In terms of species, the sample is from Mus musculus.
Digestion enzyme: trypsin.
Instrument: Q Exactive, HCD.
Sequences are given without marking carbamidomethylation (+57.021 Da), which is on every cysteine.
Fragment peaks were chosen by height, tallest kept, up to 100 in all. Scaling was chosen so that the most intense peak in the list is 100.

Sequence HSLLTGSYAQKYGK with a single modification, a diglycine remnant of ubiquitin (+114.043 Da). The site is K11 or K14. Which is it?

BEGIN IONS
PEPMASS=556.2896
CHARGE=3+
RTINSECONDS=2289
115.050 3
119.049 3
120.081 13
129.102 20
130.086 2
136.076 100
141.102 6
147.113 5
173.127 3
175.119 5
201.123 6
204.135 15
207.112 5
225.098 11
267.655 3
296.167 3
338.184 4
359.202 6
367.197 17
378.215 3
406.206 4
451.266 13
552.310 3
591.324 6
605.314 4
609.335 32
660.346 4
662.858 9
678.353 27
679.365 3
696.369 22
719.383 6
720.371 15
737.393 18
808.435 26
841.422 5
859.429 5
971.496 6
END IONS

The site is K11, and the peptide is written HSLLTGSYAQK[GG]YGK. y(1) at 147.113, y(2) at 204.135 and y(3) at 367.197 can be matched with the modification on K11, but not with it on K14.

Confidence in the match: confident, 99%
Fragment assignments:
ion	m/z
y(1)-H2O	129.102
y(1)-NH3	130.086
imm. Y	136.076
y(1)	147.113
SL-CO internal	173.127
SL internal	201.123
y(2)	204.135
b(2)	225.098
b(5)-H2O++	267.655
b(6)-H2O++	296.167
b(3)	338.184
y(3)	367.197
K[GG]Y-CO internal	378.215
K[GG]Y internal	406.206
b(4)	451.266
b(5)	552.310
b(6)-H2O	591.324
b(6)	609.335
b(7)-H2O	678.353
b(7)	696.369
y(5)-NH3	720.371
y(5)	737.393
y(6)	808.435
b(8)-H2O	841.422
b(8)	859.429
y(7)	971.496